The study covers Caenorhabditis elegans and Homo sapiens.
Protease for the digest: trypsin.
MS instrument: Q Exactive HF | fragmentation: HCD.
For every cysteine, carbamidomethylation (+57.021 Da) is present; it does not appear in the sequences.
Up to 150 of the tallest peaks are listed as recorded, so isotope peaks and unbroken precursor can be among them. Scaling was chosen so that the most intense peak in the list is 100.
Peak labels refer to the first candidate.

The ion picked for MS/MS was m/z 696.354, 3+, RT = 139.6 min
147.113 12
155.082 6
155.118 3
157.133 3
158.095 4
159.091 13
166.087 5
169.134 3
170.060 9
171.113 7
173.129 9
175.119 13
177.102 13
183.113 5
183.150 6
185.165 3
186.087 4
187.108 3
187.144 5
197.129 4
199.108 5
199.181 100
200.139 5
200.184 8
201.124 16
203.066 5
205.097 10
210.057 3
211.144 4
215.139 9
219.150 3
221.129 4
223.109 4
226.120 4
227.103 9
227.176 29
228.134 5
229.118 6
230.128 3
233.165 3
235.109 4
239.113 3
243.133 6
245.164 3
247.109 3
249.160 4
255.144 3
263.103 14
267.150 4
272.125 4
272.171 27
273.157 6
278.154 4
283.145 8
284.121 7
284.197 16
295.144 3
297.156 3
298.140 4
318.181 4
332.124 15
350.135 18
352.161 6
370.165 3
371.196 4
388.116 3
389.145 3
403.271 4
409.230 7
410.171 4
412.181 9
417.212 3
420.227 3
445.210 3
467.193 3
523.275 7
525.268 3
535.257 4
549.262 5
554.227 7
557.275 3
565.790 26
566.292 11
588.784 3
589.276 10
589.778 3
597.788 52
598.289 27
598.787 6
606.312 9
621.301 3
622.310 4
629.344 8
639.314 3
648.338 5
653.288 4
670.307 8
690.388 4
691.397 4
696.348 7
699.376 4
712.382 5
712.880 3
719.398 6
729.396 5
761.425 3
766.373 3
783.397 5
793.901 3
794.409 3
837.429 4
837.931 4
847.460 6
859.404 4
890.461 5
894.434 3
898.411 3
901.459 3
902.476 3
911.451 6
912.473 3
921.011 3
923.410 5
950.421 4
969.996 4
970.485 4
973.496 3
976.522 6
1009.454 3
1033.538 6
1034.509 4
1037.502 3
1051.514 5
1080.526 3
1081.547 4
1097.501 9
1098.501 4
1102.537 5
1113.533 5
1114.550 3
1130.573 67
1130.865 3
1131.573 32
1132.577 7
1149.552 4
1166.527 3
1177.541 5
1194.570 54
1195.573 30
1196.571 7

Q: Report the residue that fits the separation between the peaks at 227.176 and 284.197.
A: Subtraction gives 57.021, which matches the residue mass of glycine (G) (57.021).

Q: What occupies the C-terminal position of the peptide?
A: Arginine (R).

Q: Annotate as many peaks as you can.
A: 175.119 -> y1, 199.181 -> a2, 200.184 -> a2 isotope, 227.176 -> b2, 255.144 -> y2-NH3, 272.171 -> y2, 284.197 -> b3, 318.181 -> int. IGF, 332.124 -> int. FDS-H2O, 350.135 -> int. FDS, 371.196 -> int. EQI, 409.230 -> y3, 410.171 -> int. FFD, 412.181 -> int. PGEQ, 467.193 -> int. GFFD, 523.275 -> y4, 525.268 -> int. PGEQI, 549.262 -> y9++, 565.790 -> y10-CH4SO++, 566.292 -> y10-CH4SO++ isotope, 588.784 -> y10-H2O++, 589.276 -> y10-NH3++, 589.778 -> y10-NH3++ isotope, 597.788 -> y10++, 598.289 -> y10++ isotope, 598.787 -> y10++ 2nd isotope, 606.312 -> y5-CH4SO, 653.288 -> y5-NH3, 670.307 -> y5, 696.348 -> precursor+++, 719.398 -> y6-CH4SO, 766.373 -> y6-NH3, 783.397 -> y6, 894.434 -> y7-NH3, 911.451 -> y7, 1130.573 -> y10-CH4SO, 1131.573 -> y10-CH4SO isotope, 1132.577 -> y10-CH4SO 2nd isotope, 1177.541 -> y10-NH3, 1194.570 -> y10, 1195.573 -> y10 isotope, 1196.571 -> y10 2nd isotope

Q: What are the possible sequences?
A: LIGFFDSIPGEQIM[Oxidation]NHPR
Posterior probability: 99%

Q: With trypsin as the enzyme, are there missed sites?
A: No.

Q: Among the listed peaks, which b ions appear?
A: b2 and b3.